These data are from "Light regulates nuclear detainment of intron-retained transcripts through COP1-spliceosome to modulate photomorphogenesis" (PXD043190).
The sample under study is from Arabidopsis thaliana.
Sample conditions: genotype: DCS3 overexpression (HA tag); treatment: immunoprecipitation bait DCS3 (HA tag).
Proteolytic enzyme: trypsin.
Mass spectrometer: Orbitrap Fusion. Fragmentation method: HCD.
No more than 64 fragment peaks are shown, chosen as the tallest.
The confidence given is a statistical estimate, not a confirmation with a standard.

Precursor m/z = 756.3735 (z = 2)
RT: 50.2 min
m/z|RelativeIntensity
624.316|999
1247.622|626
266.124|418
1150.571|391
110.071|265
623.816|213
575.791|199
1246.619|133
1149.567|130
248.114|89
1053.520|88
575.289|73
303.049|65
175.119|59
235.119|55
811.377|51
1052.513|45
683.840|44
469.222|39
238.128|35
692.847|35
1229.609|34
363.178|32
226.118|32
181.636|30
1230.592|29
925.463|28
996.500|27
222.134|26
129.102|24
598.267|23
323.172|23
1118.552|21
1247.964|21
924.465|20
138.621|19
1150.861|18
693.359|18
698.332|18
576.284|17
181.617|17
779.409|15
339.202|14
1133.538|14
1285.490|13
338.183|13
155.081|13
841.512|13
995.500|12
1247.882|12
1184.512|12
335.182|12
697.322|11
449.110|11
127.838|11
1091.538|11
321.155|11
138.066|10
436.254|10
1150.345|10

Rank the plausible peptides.
AGHPPGAINVEMYR (99%)

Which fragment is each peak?
266.124	b3
110.071	imm H
623.816	y11++
1246.619	y11
1149.567	y10
248.114	b3-H2O
575.289	y10++
175.119	y1
811.377	y6
1052.513	y9
683.840	y12-NH3++
469.222	y3
238.128	a3
1229.609	y11-NH3
363.178	b4
226.118	int. PGA
598.267	y4
323.172	int. PPGA
924.465	y7
339.202	int. PGAI
338.183	y2
995.500	y8
335.182	a4
697.322	y5
321.155	y2-NH3
436.254	int. PPGAI

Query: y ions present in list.
y1, y2, y3, y4, y5, y6, y7, y8, y9, y10 and y11.

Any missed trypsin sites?
No, none.